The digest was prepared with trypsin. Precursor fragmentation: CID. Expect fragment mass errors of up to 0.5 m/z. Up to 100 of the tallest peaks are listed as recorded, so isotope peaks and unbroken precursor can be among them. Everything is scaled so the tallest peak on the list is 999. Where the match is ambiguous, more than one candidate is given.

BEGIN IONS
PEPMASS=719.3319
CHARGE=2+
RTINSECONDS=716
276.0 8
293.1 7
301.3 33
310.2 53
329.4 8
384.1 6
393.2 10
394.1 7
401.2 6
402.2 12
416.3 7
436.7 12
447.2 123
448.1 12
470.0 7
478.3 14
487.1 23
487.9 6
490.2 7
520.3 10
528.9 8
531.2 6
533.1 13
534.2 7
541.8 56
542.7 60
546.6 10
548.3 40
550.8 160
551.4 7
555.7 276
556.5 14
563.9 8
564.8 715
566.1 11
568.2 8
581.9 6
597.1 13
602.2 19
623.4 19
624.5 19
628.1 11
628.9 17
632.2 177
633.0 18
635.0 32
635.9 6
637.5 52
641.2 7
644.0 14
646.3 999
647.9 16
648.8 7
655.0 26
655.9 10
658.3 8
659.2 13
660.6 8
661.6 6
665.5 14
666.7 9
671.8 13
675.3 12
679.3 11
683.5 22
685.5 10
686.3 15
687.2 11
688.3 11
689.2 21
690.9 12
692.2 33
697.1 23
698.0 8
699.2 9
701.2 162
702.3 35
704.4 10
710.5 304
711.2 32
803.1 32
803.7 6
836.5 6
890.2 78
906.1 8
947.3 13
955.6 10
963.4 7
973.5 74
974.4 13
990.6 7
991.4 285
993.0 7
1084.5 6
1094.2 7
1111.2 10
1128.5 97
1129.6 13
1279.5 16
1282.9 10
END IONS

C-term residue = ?
That is glutamine (Q).

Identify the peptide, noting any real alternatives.
(+229.16)-GGGGGSSNSTHYQ [confident, 99%]

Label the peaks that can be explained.
310.2 y_2, 447.2 y_3, 448.1 y_3 13C, 487.1 a_5, 548.3 y_4, 555.7 b_11-H2O^2, 564.8 b_11^2, 635.0 y_5, 635.9 y_5 13C, 646.3 b_12^2, 689.2 b_7, 710.5 p-H2O^2, 803.1 b_8, 890.2 b_9, 973.5 b_10-H2O, 991.4 b_10, 1128.5 b_11, 1129.6 b_11 13C

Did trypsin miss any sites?
No missed cleavages.

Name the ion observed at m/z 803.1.
m/z 803.1, ion b_8, the first 8 residues (GGGGGSSN), charge 1+.